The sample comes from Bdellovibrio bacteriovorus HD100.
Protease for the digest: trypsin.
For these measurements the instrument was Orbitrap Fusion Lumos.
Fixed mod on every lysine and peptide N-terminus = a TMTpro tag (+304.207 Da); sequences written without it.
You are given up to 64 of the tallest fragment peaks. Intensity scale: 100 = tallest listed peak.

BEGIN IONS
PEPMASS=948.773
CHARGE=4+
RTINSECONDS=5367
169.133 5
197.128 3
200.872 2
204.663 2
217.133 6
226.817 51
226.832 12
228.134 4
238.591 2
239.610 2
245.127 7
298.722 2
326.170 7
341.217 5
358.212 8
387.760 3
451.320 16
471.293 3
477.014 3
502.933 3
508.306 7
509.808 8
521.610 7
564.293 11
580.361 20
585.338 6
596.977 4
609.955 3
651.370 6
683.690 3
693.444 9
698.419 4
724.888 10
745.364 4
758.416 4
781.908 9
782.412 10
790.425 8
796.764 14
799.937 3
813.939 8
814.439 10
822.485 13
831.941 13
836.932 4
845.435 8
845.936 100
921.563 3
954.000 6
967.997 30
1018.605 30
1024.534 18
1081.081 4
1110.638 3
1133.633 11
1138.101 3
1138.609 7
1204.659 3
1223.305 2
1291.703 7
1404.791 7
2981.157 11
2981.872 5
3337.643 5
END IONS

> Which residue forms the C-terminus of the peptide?
Lysine (K)

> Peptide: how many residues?
The peptide has 27 residues.

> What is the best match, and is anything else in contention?
#1 KYDATGGM[Oxidation]GGQPFILNIISADPVELEK (prob. 0.99)

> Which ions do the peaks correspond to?
  169.133 int PV-CO
  197.128 int PV
  217.133 int PF-CO
  228.134 int LN
  245.127 int PF
  326.170 int PVE
  341.217 int ILN
  358.212 int PFI
  451.320 y1+
  471.293 int PFIL
  508.306 b3++
  509.808 y6++
  580.361 y2+
  585.338 b5-H2O++
  651.370 b7++
  693.444 y3+
  698.419 int PFILNI
  724.888 b8++
  781.908 b10++
  782.412 b10++ M+1
  822.485 y4+
  836.932 b11-H2O++
  845.936 b11++
  921.563 y5+
  967.997 b13++
  1018.605 y6+
  1024.534 b14++
  1081.081 b15++
  1133.633 y7+
  1138.101 b16++
  1138.609 b16++ M+1
  1291.703 y9+
  1404.791 y10+

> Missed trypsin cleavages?
1 altogether: after K1.

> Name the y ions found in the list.
y1, y2, y3, y4, y5, y6, y7, y9 and y10.